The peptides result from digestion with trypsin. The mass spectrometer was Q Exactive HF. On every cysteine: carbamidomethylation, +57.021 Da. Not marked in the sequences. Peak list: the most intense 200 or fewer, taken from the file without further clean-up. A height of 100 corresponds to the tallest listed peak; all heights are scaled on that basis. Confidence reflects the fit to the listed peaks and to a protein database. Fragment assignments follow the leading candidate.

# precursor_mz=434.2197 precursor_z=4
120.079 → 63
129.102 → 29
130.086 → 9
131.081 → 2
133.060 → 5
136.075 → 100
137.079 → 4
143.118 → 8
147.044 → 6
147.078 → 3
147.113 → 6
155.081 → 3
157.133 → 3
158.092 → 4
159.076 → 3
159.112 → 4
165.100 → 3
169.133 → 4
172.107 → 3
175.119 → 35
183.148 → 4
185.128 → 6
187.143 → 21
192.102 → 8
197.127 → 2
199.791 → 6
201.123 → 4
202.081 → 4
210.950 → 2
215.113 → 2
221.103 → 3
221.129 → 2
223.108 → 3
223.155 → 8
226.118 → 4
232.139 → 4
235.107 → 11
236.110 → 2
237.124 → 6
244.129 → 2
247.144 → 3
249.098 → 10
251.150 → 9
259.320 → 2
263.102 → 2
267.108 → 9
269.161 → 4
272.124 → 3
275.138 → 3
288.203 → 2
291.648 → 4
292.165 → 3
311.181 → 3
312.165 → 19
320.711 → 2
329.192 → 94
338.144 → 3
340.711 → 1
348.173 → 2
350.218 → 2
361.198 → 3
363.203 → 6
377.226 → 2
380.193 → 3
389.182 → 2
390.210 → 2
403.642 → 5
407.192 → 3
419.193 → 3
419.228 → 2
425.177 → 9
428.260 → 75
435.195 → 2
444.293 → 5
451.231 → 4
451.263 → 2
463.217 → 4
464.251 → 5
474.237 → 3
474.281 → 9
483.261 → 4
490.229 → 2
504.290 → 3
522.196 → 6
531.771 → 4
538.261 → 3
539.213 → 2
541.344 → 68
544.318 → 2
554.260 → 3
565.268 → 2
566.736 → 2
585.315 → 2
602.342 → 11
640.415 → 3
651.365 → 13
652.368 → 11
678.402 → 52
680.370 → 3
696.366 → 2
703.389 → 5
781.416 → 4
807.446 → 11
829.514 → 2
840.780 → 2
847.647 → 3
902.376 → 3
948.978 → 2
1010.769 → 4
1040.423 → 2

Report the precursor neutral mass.
Neutral mass = 4 × (m/z − 1.00728) = 1732.850 Da.

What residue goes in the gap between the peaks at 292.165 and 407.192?
The residue mass of aspartate (D) is 115.027, which matches the gap of 115.027.

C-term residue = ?
R (arginine).

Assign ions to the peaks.
y1 +R = 175.12 | y2 +G = 232.14 | y3 +P = 329.19 | y3++ = 165.10 | y4 +V = 428.26 | y5 +I = 541.34 | y6 +H = 678.40 | y7 +E = 807.45 | y9++ +SA = 483.26 | b2 +YK = 292.17 | b3 +D = 407.19 | b4 +F = 554.26 | y1-NH3 = 158.09 | y2-NH3 = 215.11 | y3-H2O = 311.18 | y3-NH3 = 312.17 | y10-NH3++ = 531.77 | b2-NH3 = 275.14 | b3-H2O = 389.18 | int. SA-CO = 131.08 | int. PG = 155.08 | int. SA = 159.08 | int. VP-CO = 169.13 | int. VP = 197.13 | int. NS = 202.08 | int. HI-CO = 223.16 | int. DF-CO = 235.11 | int. KD = 244.13 | int. EH-H2O = 249.10 | int. HI = 251.15 | int. DF = 263.10 | int. EH = 267.11 | int. AEH = 338.14 | int. HIV = 350.22 | int. EHI = 380.19 | int. SAEH = 425.18 | int. AEHI = 451.23 | imm. F = 120.08 | imm. Y = 136.08 | imm. Y iso1 = 137.08 | int. DF-CO iso1 = 236.11

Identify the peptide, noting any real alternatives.
YKDFTNSAEHIVPGR [near certain, 99%]